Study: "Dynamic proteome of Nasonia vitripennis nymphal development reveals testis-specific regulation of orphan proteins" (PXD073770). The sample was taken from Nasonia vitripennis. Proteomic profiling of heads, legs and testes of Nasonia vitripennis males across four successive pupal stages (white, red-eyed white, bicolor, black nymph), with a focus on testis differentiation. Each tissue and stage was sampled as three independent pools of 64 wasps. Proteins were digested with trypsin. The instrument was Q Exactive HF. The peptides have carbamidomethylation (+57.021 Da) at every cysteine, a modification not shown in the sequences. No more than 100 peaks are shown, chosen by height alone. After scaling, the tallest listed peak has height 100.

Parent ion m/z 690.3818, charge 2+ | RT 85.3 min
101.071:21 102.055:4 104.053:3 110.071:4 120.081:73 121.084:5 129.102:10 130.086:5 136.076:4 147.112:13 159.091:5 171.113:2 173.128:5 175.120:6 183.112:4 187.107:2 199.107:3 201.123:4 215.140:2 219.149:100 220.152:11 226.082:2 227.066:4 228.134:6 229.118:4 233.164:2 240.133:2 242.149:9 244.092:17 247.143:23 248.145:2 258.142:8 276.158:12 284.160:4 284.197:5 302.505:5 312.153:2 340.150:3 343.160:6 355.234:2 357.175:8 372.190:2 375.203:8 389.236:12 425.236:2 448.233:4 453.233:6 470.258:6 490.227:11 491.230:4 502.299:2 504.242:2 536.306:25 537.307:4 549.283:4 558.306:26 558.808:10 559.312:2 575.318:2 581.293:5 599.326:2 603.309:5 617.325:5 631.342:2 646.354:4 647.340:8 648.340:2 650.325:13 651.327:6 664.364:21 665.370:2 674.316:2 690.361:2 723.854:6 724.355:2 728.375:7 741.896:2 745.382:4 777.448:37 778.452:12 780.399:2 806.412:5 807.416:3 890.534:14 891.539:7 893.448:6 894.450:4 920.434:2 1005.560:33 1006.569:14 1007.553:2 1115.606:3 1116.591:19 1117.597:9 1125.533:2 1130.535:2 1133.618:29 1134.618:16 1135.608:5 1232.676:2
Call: FVQDILQFIEK
Confidence in the match: secure, 99%
Competing matches: n/a
Precursor error: -0.4 ppm
Observed mass: 1378.749 Da
Order not shown by the fragments: none
Ions assigned:
* 101.071 = Imm-Q
* 102.055 = Imm-E
* 120.081 = Imm-F
* 121.084 = Imm-F+i
* 129.102 = y_1-H2O
* 130.086 = y_1-NH3
* 147.112 = y_1
* 201.123 = internal-DI-CO
* 219.149 = a_2
* 220.152 = a_2+i
* 228.134 = internal-VQ
* 229.118 = internal-DI
* 242.149 = internal-LQ
* 244.092 = internal-QD
* 247.143 = b_2
* 248.145 = b_2+i
* 258.142 = y_2-H2O
* 276.158 = y_2
* 343.160 = internal-VQD
* 355.234 = internal-ILQ
* 357.175 = internal-QDI
* 375.203 = b_3
* 389.236 = y_3
* 470.258 = internal-QDIL
* 490.227 = b_4
* 491.230 = b_4+i
* 502.299 = internal-ILQF
* 536.306 = y_4
* 537.307 = y_4+i
* 558.306 = y_9-H2O(2+)
* 558.808 = y_9-H2O(2+)+i
* 559.312 = y_9-H2O(2+)+2i
* 575.318 = a_5
* 603.309 = b_5
* 646.354 = y_5-H2O
* 647.340 = y_5-NH3
* 648.340 = y_5-NH3+i
* 664.364 = y_5
* 665.370 = y_5+i
* 777.448 = y_6
* 778.452 = y_6+i
* 890.534 = y_7
* 891.539 = y_7+i
* 1005.560 = y_8
* 1006.569 = y_8+i
* 1115.606 = y_9-H2O
* 1116.591 = y_9-NH3
* 1117.597 = y_9-NH3+i
* 1133.618 = y_9
* 1134.618 = y_9+i
* 1232.676 = y_10